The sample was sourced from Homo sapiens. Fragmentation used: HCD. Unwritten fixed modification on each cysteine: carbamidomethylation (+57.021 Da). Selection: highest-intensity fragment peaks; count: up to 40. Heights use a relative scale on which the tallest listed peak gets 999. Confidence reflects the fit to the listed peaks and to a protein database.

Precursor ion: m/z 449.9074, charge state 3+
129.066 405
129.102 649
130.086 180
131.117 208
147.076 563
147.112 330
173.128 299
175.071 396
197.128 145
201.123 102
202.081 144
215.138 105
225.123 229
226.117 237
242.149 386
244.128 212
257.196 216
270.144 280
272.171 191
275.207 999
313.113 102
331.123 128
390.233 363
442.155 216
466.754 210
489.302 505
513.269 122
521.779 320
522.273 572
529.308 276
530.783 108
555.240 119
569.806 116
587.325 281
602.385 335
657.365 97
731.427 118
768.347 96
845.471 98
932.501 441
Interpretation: SSLQSNELVDKK
Reliability: confident
Other contenders: -
Precursor error: -2.8 ppm
Matched intensity: 76%
Cleavages seen: 10 of 11
From protein: Zinc finger CCHC domain-containing protein 7 (ZCCHC7, Q8N3Z6)
Species: Homo sapiens
Measured neutral mass: 1346.700 Da
Peak assignments: 129.102 (y1-H2O), 130.086 (y1-NH3), 147.076 (a2), 147.112 (y1), 173.128 (int. SL-CO), 175.071 (b2), 201.123 (int. SL), 202.081 (int. SN), 242.149 (int. LQ), 244.128 (int. DK), 257.196 (y2-H2O), 270.144 (b3-H2O), 275.207 (y2), 313.113 (int. SNE-H2O), 331.123 (int. SNE), 390.233 (y3), 466.754 (y8^2+), 489.302 (y4), 521.779 (y9-H2O^2+), 522.273 (y9-NH3^2+), 530.783 (y9^2+), 587.325 (y10^2+), 602.385 (y5), 731.427 (y6), 845.471 (y7), 932.501 (y8)